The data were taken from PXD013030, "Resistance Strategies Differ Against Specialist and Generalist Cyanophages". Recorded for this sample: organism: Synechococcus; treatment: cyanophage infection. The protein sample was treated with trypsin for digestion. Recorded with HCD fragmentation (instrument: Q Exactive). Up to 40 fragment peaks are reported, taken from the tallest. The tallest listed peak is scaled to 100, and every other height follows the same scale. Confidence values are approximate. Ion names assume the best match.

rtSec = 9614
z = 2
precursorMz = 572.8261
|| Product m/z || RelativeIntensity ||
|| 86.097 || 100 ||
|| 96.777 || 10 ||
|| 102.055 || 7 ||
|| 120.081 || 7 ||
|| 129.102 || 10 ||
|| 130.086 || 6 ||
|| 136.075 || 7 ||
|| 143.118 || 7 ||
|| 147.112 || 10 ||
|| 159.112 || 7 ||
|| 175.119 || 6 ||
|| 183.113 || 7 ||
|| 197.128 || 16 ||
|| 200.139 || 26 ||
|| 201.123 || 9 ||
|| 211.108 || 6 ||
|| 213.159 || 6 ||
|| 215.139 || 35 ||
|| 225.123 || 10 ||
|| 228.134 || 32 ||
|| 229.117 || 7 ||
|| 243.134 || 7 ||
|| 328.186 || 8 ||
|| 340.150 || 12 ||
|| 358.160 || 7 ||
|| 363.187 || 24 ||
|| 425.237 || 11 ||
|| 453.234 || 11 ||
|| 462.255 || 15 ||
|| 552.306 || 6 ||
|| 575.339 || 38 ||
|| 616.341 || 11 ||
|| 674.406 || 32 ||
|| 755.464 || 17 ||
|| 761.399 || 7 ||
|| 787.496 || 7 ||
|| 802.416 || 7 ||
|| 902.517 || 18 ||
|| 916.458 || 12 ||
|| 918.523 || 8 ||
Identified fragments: 147.112: y1, 363.187: y3, 462.255: y4, 575.339: y5, 674.406: y6, 787.496: y7, 902.517: y8, 243.134: b2, 358.160: b3, 129.102: y1-H2O, 130.086: y1-NH3, 225.123: b2-H2O, 340.150: b3-H2O, 453.234: b4-H2O, 552.306: b5-H2O, 102.055: a1, 215.139: a2, 201.123: internal LD-CO, 213.159: internal LV, 229.117: internal LD, 328.186: internal DLV, 86.097: Imm-L/I
Sequences that fit:
1) ELDLVLVSEK | 0.99
Formula: C51H89N11O18
Explained intensity: 66%
Bonds covered: 7 of 9
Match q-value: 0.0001